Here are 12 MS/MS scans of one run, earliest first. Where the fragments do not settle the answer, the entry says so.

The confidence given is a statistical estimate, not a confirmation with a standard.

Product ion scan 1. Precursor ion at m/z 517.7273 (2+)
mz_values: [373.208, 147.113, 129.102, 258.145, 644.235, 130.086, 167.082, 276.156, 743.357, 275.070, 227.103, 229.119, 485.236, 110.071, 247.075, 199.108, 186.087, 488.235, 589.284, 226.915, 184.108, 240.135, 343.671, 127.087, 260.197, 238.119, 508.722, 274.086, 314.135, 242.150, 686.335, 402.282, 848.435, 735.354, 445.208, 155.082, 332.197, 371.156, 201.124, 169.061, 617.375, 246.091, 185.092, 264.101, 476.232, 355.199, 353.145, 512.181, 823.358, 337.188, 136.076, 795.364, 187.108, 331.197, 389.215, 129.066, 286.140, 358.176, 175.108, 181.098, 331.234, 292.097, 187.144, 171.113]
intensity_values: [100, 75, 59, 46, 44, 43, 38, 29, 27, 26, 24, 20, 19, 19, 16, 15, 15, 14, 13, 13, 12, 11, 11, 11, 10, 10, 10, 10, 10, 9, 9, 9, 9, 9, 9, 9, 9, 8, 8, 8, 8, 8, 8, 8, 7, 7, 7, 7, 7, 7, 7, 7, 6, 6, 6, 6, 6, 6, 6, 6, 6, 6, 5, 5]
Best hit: QM(diox)GPTDPEK
Posterior probability: 90%
Close rivals: none close
PTMs: dioxidation on M2; Precursor mass error: +1.4 ppm; Neutral mass: 1033.440 Da
Assigned peaks: 373.208 is y3 | 147.113 is y1 | 129.102 is y1-H2O | 258.145 is y2-H2O | 644.235 is b6-H2O | 130.086 is y1-NH3 | 276.156 is y2 | 743.357 is y7 | 275.070 is b2-NH3 | 227.103 is internal PE | 199.108 is internal PT | 488.235 is y4 | 589.284 is y5 | 343.671 is y6++ | 127.087 is internal GP-CO | 508.722 is precursor-H2O++ | 274.086 is b2-H2O | 314.135 is internal PTD | 686.335 is y6 | 155.082 is internal GP | 371.156 is internal GPTD | 264.101 is a2 | 355.199 is y3-H2O | 286.140 is y5-H2O++ | 181.098 is internal PT-H2O | 292.097 is b2 | 171.113 is internal PT-CO

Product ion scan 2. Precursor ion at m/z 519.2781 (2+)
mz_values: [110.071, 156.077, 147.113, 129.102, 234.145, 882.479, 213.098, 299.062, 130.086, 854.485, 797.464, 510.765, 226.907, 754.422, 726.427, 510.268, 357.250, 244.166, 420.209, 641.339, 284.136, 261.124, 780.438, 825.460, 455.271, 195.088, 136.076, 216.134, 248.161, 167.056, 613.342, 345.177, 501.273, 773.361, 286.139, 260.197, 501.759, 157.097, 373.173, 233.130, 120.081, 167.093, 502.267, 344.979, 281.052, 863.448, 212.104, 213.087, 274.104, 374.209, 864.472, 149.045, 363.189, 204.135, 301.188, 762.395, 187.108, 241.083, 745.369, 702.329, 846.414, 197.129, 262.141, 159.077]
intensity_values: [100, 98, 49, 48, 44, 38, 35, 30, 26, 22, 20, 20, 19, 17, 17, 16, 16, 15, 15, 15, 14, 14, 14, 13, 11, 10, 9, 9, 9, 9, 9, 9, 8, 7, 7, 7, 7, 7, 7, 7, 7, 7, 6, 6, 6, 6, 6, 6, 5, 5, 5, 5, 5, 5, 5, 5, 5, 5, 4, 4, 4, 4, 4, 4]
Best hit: QERAGVLAGH
Posterior probability: 99%
Close rivals: none close
PTMs: none; Precursor mass error: +0.2 ppm; Source protein: Guanine nucleotide-binding protein subunit beta (Q6TQF6); Neutral mass: 1036.542 Da
Assigned peaks: 110.071 is immonium H | 156.077 is y1 | 129.102 is internal GV-CO | 882.479 is b9 | 213.098 is y2 | 854.485 is a9 | 797.464 is a8 | 510.765 is precursor-NH3++ | 754.422 is b7 | 726.427 is a7 | 510.268 is precursor-H2O++ | 641.339 is b6 | 284.136 is y3 | 825.460 is b8 | 195.088 is y2-H2O | 613.342 is a6 | 157.097 is internal GV | 864.472 is b9-H2O | 241.083 is b2-NH3

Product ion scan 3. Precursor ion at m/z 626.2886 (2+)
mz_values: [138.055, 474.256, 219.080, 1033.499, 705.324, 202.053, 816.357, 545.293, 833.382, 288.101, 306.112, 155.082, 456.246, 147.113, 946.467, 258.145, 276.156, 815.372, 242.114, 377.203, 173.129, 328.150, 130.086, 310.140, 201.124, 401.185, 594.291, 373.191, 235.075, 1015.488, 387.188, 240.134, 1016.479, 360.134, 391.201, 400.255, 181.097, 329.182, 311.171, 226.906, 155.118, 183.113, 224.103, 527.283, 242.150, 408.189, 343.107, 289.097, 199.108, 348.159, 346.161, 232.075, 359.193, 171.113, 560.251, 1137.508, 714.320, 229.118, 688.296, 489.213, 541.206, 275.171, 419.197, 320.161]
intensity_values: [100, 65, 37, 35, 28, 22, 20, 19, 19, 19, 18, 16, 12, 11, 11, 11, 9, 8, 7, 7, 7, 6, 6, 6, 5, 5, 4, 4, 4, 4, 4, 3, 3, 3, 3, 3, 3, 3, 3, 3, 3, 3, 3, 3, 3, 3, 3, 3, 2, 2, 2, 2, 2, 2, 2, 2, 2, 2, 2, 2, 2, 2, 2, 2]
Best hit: AM(ox)SLQC(cam)APTEK
Posterior probability: 99%
Close rivals: none close
PTMs: oxidation on M2 and carbamidomethylation on C6; Precursor mass error: -0.7 ppm; Source protein: Neurofilament protein (NF220, Q25388); Neutral mass: 1250.563 Da
Assigned peaks: 474.256 is y4 | 219.080 is b2 | 1033.499 is y9 | 705.324 is y6 | 816.357 is y7-NH3 | 545.293 is y5 | 833.382 is y7 | 288.101 is b3-H2O | 306.112 is b3 | 155.082 is b2-CH4SO | 456.246 is y4-H2O | 147.113 is y1 | 946.467 is y8 | 258.145 is y2-H2O | 276.156 is y2 | 815.372 is y7-H2O | 242.114 is b3-CH4SO | 377.203 is y3 | 173.129 is internal SL-CO | 328.150 is internal PTE | 130.086 is y1-NH3 | 310.140 is internal PTE-H2O | 201.124 is internal SL | 401.185 is b4-H2O | 594.291 is precursor-CH4SO++ | 235.075 is internal M(ox)S | 1015.488 is y9-H2O | 1016.479 is y9-NH3 | 360.134 is internal QC(cam)A | 391.201 is a4 | 181.097 is internal PT-H2O | 329.182 is internal SLQ | 311.171 is internal SLQ-H2O | 183.113 is internal SL-H2O | 527.283 is y5-H2O | 242.150 is internal LQ | 408.189 is y7-H2O++ | 289.097 is internal QC(cam) | 199.108 is internal PT | 348.159 is internal M(ox)SL | 232.075 is internal C(cam)A | 359.193 is y3-H2O | 171.113 is internal PT-CO | 714.320 is b7-CH4SO | 688.296 is y6-NH3 | 489.213 is internal SLQC(cam) | 419.197 is b4

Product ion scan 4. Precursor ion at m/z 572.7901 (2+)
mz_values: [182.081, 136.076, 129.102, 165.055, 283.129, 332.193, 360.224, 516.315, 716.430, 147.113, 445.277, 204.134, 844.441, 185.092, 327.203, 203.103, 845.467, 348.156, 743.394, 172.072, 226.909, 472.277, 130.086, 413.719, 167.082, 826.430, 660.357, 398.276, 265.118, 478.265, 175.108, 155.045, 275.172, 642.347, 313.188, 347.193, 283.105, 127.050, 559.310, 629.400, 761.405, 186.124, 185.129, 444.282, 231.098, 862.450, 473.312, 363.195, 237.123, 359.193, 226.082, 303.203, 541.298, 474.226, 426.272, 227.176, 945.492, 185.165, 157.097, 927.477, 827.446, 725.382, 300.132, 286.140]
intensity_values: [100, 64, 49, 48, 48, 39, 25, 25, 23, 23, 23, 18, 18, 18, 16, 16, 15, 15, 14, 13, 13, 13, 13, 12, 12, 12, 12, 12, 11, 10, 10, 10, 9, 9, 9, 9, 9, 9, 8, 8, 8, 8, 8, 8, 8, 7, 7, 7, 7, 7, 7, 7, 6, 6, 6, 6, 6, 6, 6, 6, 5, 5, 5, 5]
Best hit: KTEISTTTTY
Posterior probability: 99%
Close rivals: none close
PTMs: none; Precursor mass error: -0.3 ppm; Neutral mass: 1143.566 Da
Assigned peaks: 182.081 is y1 | 136.076 is immonium Y | 283.129 is y2 | 844.441 is b8-H2O | 743.394 is b7-H2O | 472.277 is b4 | 660.357 is b6 | 265.118 is y2-H2O | 642.347 is b6-H2O | 559.310 is b5 | 761.405 is b7 | 444.282 is a4 | 862.450 is b8 | 359.193 is b3 | 541.298 is b5-H2O | 945.492 is b9-H2O

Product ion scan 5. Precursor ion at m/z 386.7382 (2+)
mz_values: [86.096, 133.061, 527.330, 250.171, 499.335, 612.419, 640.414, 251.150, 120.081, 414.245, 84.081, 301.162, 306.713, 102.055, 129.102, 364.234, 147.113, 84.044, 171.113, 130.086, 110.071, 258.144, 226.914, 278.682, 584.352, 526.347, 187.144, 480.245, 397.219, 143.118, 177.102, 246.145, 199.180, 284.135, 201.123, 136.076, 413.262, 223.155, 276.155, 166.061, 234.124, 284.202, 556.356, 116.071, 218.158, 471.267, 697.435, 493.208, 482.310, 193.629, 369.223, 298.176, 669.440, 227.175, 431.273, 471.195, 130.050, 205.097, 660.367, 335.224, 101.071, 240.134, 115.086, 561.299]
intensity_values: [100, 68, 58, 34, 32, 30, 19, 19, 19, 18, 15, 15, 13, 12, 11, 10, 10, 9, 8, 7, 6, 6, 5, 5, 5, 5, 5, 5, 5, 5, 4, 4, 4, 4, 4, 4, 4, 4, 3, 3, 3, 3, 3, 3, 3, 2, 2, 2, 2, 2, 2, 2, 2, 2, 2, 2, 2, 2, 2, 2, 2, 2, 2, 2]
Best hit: SGRLLLGG
Posterior probability: 95%
Close rivals: none close
PTMs: none; Precursor mass error: +2.0 ppm; Source protein: Guanine nucleotide-binding protein subunit beta (Q6TQF6); Neutral mass: 771.462 Da
Assigned peaks: 86.096 is immonium L/I | 133.061 is y2 | 527.330 is b5 | 499.335 is a5 | 612.419 is a6 | 640.414 is b6 | 414.245 is b4 | 301.162 is b3 | 171.113 is internal LG | 397.219 is b4-NH3 | 143.118 is internal LG-CO | 246.145 is y3 | 199.180 is internal LL-CO | 284.135 is b3-NH3 | 697.435 is b7 | 669.440 is a7 | 227.175 is internal LL

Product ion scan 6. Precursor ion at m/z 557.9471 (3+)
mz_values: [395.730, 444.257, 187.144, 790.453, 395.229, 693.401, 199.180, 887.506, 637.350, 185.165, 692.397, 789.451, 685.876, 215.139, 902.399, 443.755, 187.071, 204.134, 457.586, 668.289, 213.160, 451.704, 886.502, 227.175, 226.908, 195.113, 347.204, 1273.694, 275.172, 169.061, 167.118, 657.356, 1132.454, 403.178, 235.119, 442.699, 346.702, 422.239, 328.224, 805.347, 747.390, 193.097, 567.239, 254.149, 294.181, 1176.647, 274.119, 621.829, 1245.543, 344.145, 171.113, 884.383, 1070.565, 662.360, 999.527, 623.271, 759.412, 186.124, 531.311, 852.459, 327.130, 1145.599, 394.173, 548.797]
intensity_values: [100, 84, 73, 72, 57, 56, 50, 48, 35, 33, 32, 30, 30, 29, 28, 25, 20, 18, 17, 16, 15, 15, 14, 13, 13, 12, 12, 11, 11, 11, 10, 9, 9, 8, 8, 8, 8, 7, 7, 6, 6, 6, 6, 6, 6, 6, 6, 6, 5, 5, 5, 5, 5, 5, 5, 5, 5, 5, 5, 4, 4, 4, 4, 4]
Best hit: TLLVIDDPHTDW(diox)SK
Posterior probability: 85%
Close rivals: none close
PTMs: dioxidation on W12; Precursor mass error: +2.6 ppm; Neutral mass: 1670.819 Da
Assigned peaks: 187.144 is a2 | 215.139 is b2 | 902.399 is y7 | 668.289 is y5 | 451.704 is y7++ | 1132.454 is y9 | 403.178 is y6++ | 442.699 is y7-H2O++ | 328.224 is b3 | 805.347 is y6 | 567.239 is y4 | 1245.543 is y10 | 884.383 is y7-H2O | 623.271 is y10++ | 394.173 is y6-H2O++

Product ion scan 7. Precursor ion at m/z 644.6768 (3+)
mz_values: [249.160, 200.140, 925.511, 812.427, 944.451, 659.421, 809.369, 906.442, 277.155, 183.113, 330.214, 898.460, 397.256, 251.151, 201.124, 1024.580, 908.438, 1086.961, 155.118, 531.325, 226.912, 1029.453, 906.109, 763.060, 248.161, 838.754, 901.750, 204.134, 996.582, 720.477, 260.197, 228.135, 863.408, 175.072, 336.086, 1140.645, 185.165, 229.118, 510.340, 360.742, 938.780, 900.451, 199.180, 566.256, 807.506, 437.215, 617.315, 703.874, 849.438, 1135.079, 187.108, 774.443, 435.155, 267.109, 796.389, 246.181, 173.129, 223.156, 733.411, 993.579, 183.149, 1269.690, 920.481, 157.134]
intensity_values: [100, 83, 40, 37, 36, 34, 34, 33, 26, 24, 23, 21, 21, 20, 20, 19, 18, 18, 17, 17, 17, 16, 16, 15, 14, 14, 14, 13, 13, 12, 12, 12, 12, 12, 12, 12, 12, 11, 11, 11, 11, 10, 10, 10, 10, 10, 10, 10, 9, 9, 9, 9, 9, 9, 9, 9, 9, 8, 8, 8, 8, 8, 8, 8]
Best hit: LNVRAEELVVGDM(diox)VEVK
Posterior probability: 35%
Close rivals: none close
Neutral mass: 1931.009 Da
Assigned peaks: 200.140 is a2 | 925.511 is b8 | 812.427 is b7 | 809.369 is y7 | 1024.580 is b9 | 908.438 is y8 | 996.582 is a9 | 228.135 is b2 | 336.086 is internal GDM(diox) | 435.155 is internal VGDM(diox) | 246.181 is y2

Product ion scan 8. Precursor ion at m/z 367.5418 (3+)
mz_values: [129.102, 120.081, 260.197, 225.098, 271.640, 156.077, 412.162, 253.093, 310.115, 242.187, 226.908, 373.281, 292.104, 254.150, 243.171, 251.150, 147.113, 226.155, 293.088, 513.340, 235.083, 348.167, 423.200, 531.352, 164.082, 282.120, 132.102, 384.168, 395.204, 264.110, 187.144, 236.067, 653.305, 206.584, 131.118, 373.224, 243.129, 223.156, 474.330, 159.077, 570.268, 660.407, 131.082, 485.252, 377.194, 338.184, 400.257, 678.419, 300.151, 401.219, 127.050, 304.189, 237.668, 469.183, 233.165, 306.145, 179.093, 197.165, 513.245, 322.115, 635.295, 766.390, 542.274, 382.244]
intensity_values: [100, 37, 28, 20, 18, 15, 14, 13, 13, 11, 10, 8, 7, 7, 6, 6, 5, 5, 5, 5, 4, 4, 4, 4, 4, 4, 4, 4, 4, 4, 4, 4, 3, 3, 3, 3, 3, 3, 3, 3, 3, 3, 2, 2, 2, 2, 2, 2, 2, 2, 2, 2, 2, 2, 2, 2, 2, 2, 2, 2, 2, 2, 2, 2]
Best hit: GN(deam)HLFGTLKL
Posterior probability: 95%
Close rivals: none close
PTMs: deamidation on N2; Precursor mass error: +0.9 ppm; Neutral mass: 1099.604 Da
Assigned peaks: 120.081 is immonium F | 260.197 is y2 | 310.115 is b3 | 242.187 is y2-H2O | 373.281 is y3 | 292.104 is b3-H2O | 243.171 is y2-NH3 | 293.088 is b3-NH3 | 513.340 is y5-H2O | 423.200 is b4 | 531.352 is y5 | 282.120 is a3 | 132.102 is y1 | 395.204 is a4 | 187.144 is y3++ | 474.330 is y4 | 570.268 is b5 | 660.407 is y6-H2O | 400.257 is internal GTLK | 678.419 is y6 | 237.668 is y4++ | 306.145 is internal FGT | 513.245 is internal N(deam)HLF | 542.274 is a5

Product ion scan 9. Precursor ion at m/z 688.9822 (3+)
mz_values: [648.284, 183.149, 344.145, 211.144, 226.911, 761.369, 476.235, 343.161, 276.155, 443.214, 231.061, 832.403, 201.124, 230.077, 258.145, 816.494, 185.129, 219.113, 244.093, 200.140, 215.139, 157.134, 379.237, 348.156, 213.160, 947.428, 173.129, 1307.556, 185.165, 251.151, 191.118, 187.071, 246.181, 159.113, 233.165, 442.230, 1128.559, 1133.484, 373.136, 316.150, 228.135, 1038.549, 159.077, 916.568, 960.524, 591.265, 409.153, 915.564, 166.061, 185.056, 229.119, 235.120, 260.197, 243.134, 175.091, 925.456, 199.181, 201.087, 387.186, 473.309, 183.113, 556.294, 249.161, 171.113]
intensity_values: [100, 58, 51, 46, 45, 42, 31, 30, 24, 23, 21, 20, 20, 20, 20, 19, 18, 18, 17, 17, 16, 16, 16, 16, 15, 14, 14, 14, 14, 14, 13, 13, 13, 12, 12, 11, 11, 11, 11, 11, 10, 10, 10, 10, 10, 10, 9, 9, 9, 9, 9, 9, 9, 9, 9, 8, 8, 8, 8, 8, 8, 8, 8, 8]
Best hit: N(deam)DLVIAMSSGEDAIGDAEEK
Posterior probability: 95%
Close rivals: none close
PTMs: deamidation on N1; Precursor mass error: +2.1 ppm; Neutral mass: 2063.925 Da
Assigned peaks: 648.284 is y6 | 344.145 is b3 | 761.369 is y7 | 476.235 is y4 | 276.155 is y2 | 443.214 is b4 | 231.061 is b2 | 832.403 is y8 | 258.145 is y2-H2O | 244.093 is internal GDA | 947.428 is y9 | 1307.556 is y13 | 1133.484 is y11 | 373.136 is internal GEDA | 316.150 is a3 | 591.265 is y5 | 387.186 is y3-H2O | 556.294 is b5

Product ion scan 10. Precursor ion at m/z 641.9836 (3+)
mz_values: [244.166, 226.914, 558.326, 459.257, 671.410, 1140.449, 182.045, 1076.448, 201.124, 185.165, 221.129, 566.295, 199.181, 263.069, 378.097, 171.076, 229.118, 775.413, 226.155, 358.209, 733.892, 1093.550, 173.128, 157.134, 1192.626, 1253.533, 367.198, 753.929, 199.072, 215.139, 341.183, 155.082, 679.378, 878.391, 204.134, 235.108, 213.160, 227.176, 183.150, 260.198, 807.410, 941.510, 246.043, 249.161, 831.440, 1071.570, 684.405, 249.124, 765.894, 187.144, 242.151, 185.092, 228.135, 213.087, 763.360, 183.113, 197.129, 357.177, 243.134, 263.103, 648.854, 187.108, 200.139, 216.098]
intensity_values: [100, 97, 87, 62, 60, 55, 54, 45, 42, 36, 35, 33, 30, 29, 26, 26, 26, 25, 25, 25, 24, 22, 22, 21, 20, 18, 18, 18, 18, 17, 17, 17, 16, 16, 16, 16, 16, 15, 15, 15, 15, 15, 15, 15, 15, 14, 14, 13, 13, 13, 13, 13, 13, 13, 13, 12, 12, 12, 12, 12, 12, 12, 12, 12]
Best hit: DM(ox)DIQIVGDDLLVTNPK with a sodium ion in place of a proton (+21.982 Da); the site is not settled
Posterior probability: 90%
Close rivals: none close
Source protein: Enolase (O02654); Neutral mass: 1922.929 Da
Assigned peaks: 244.166 is y2 | 558.326 is y5 | 459.257 is y4 | 671.410 is y6 | 1140.449 is b10 | 1076.448 is b10-CH4SO | 221.129 is y4-H2O++ | 263.069 is b2 | 378.097 is b3 | 226.155 is y2-H2O | 358.209 is y3 | 1093.550 is y10 | 1192.626 is y11 | 1253.533 is b11 | 199.072 is b2-CH4SO | 341.183 is y3-NH3 | 831.440 is y15++ | 357.177 is internal DIQ

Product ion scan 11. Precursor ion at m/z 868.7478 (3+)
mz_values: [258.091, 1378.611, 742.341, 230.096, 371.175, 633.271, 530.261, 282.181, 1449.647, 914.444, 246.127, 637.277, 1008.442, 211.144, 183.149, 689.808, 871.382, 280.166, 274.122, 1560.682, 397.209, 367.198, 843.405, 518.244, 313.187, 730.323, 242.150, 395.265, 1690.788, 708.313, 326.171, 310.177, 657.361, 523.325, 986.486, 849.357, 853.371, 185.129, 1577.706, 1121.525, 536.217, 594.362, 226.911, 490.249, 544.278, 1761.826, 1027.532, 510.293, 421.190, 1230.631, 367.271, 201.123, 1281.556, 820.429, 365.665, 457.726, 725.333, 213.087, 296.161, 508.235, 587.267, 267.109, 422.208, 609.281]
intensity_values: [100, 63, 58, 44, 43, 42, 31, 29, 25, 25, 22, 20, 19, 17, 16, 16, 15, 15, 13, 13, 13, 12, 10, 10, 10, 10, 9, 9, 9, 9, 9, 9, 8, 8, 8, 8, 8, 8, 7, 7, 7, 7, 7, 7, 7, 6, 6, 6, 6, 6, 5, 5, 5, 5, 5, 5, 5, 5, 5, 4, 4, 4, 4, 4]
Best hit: PC(cam)LFDPLALQAPC(cam)LHEPDYGYK
Posterior probability: 99%
Close rivals: none close
PTMs: carbamidomethylation on C2 and carbamidomethylation on C13; Precursor mass error: +1.0 ppm; Source protein: Na+/K+ ATPase beta subunit (A4LAB0); Neutral mass: 2603.222 Da
Assigned peaks: 258.091 is b2 | 1378.611 is y11 | 742.341 is y6 | 230.096 is a2 | 371.175 is b3 | 633.271 is b5 | 530.261 is y4 | 282.181 is internal PLA | 1449.647 is y12 | 914.444 is b8 | 246.127 is internal C(cam)L-CO | 637.277 is internal PC(cam)LHE | 1008.442 is y8 | 211.144 is internal PL | 183.149 is internal PL-CO | 689.808 is y11++ | 871.382 is y7 | 274.122 is internal C(cam)L | 1560.682 is y13-NH3 | 397.209 is internal DPLA | 367.198 is y3 | 843.405 is b7 | 518.244 is b4 | 313.187 is internal ALQ | 730.323 is b6 | 242.150 is internal LQ | 395.265 is internal PLAL | 1690.788 is y14 | 326.171 is internal DPL | 310.177 is y2 | 523.325 is internal PLALQ | 986.486 is y17++ | 853.371 is y7-H2O | 185.129 is internal LA | 1577.706 is y13 | 1121.525 is y9 | 536.217 is internal C(cam)LFD | 594.362 is internal PLALQA | 490.249 is a4 | 1761.826 is y15 | 1027.532 is b9 | 421.190 is internal C(cam)LF | 1281.556 is y10 | 725.333 is y12++ | 213.087 is internal DP | 508.235 is internal PC(cam)LH | 267.109 is internal HE

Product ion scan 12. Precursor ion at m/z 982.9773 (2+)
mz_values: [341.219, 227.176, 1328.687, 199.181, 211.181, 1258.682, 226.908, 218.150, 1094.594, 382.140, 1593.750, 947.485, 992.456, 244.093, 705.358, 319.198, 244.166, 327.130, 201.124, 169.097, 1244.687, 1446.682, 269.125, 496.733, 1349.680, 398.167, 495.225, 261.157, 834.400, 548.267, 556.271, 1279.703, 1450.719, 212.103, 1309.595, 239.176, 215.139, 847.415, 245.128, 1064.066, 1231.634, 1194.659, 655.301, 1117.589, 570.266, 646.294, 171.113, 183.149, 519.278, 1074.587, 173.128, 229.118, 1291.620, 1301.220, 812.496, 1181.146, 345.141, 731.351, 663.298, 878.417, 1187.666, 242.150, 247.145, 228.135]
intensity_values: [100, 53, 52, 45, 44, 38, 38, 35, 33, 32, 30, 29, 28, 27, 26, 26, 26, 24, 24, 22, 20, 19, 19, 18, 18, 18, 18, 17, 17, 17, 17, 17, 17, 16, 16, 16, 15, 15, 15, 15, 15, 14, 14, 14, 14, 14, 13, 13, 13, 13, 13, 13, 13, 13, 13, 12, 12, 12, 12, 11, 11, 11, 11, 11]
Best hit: DQTAVDN(deam)FLLALDGTENK
Posterior probability: 75%
Close rivals: none close
Neutral mass: 1963.940 Da
Assigned peaks: 244.093 is b2 | 327.130 is b3-H2O | 398.167 is b4-H2O | 261.157 is y2 | 548.267 is y5 | 1450.719 is y13 | 847.415 is y8 | 345.141 is b3 | 663.298 is y6

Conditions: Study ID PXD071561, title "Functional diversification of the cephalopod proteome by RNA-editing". The sample was obtained from Doryteuthis pealeii. Proteolytic enzyme: trypsin. Precursors were fragmented using HCD; instrument: Orbitrap Exploris 480.